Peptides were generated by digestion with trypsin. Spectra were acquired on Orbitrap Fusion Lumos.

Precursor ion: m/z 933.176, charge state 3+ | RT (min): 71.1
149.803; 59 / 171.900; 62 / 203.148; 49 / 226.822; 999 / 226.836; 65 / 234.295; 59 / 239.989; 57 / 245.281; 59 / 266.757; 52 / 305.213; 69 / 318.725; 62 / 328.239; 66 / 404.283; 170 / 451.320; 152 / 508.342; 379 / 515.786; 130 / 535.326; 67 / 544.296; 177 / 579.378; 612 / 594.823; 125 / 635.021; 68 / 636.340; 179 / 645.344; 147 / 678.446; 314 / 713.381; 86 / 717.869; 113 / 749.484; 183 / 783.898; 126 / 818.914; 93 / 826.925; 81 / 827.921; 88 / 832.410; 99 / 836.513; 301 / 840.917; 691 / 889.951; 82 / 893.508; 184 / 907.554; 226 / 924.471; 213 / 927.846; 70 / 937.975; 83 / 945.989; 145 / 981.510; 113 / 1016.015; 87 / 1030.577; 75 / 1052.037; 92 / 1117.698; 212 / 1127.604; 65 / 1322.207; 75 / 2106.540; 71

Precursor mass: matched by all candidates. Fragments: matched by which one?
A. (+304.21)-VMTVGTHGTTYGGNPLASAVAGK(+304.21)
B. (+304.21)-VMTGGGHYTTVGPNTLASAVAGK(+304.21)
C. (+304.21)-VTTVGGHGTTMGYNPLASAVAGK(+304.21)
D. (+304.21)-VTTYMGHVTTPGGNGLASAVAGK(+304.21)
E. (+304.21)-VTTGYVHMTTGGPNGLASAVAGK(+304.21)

A, sequence (+304.21)-VMTVGTHGTTYGGNPLASAVAGK(+304.21).

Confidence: 0.99
Explained peaks: 840.917 -> b14++, 579.378 -> y3, 508.342 -> y2, 678.446 -> y4, 836.513 -> y6, 907.554 -> y7, 1117.698 -> y9, 893.508 -> b6, 749.484 -> y5, 636.340 -> b10-H2O++, 544.296 -> b8++, 404.283 -> b1, 451.320 -> y1, 645.344 -> b10++, 945.989 -> b16++, 515.786 -> b7++, 783.898 -> b13++, 594.823 -> b9++, 981.510 -> b17++, 717.869 -> b11-H2O++, 832.410 -> b14-NH3++, 1052.037 -> b19-NH3++, 1016.015 -> b18-H2O++, 1030.577 -> b7, 305.213 -> cleaved tag, 535.326 -> b2